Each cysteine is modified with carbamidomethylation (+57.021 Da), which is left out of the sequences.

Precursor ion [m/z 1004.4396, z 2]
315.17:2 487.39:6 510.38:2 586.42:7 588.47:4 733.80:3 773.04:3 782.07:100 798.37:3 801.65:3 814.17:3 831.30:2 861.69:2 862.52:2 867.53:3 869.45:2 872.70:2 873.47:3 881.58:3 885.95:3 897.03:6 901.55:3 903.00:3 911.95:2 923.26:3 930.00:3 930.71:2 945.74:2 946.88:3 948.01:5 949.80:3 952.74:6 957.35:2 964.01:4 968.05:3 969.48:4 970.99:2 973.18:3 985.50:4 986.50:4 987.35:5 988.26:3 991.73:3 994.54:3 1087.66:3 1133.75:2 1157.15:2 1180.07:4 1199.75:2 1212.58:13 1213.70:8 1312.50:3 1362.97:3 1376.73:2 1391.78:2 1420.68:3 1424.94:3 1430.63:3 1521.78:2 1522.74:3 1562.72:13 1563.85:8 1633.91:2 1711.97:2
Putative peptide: DMAGAPPGEMVGCFTPQSR
Est. probability: 99%
Modifications: only the fixed ones
Chemical formula: C83H130N24O28S3
Calculated monoisotopic mass: 2006.8649 Da
Matched intensity: 46%
Cleavages seen: 7 of 18
Protein: Plakophilin-3 (Pkp3, Q9QY23)
Species: Mus musculus
Neutral mass: 2006.865 Da
Interpreted peaks: 782.07 [y14^2+] | 1562.72 [y14] | 1563.85 [y14 M+1] | 952.74 [y8] | 487.39 [y4] | 588.47 [y5] | 881.58 [y17^2+] | 1420.68 [b14] | 1521.78 [b15] | 1633.91 [y15] | 957.35 [b10]

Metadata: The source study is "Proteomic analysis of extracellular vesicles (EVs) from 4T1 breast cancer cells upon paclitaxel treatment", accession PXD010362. The sample was sourced from Mus musculus. Sample details: strain: 4T1; material: extracellular vesicles; treatment: paclitaxel; time: 72 h; medium: EV-depleted medium with 5% FBS. Spectra from LTQ Orbitrap Elite. Fragment masses are of low resolution, good to about 0.5 m/z.